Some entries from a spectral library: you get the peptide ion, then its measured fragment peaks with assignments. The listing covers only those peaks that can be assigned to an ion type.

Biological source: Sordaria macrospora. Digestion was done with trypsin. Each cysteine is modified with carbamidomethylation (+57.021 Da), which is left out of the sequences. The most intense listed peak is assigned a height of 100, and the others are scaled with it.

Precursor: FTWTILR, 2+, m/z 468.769
74.060	3	Imm-T
86.097	8	Imm-L/I
120.081	84	Imm-F
158.093	2	y1-NH3
159.091	45	Imm-W
175.119	17	y1
221.128	56	a2
231.112	4	b2-H2O
249.123	17	b2
260.139	7	internal-TW-CO
270.125	4	internal-TW-H2O
271.176	6	y2-NH3
288.133	7	internal-TW
288.203	7	y2
336.196	13	y5-NH3^2
384.256	2	y3-NH3
401.285	15	y3
459.761	1	prec-H2O^2
485.309	1	y4-NH3
502.334	59	y4
670.399	5	y5-H2O
671.385	4	y5-NH3
688.413	100	y5
771.456	1	y6-H2O
789.462	24	y6
Certainty: 99%